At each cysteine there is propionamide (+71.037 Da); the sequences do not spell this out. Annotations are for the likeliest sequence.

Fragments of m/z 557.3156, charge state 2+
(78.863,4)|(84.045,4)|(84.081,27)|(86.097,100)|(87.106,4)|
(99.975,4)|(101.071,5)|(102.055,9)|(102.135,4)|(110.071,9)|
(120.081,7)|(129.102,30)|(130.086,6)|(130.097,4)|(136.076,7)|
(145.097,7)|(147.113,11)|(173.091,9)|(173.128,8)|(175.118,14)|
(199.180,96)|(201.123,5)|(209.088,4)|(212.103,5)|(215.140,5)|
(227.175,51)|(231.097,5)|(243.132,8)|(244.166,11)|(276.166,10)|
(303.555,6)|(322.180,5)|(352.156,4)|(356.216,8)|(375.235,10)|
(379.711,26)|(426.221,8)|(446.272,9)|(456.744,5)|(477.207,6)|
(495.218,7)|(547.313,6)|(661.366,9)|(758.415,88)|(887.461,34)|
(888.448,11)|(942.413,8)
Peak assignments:
| m/z | ion |
|---|---|
| 86.097 | imm(L/I) |
| 199.180 | a(2) |
| 758.415 | y(7) |
| 227.175 | b(2) |
| 887.461 | y(8) |
| 379.711 | y(7)^2 |
| 175.118 | y(1) |
| 276.166 | y(2) |
| 375.235 | y(3) |
| 102.055 | imm(E) |
| 446.272 | y(4) |
| 173.091 | int(TA) |
| 661.366 | y(6) |
| 243.132 | int(IE) |
| 356.216 | b(3) |
| 173.128 | int(VT-28) |
| 145.097 | int(TA-28) |
| 547.313 | y(5) |
| 212.103 | int(PN) |
| 215.140 | int(IE-28) |
| 201.123 | int(VT) |
| 322.180 | y(6)-18^2 |
| 84.045 | imm(E-18) |
Interpretation: LIEPNTAVTR (confident)
Modifications: none
Chemical formula: C48H84N14O16
Calculated monoisotopic mass: 1112.6190 Da
Precursor error: -2.1 ppm
Source protein: 4-hydroxy-2-oxoglutarate aldolase, mitochondrial (HOGA1, Q0P5I5)
Protein positions: 272-281
Neutral mass: 1112.617 Da

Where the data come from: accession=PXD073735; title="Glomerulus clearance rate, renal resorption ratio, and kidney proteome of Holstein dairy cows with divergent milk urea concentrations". The sample is from Bos taurus. Sample details: strain: German Holstein; material: kidney cortex and medulla; medium: total mixed ration, 15% crude protein. The digesting enzyme was trypsin. MS used: Q Exactive HF.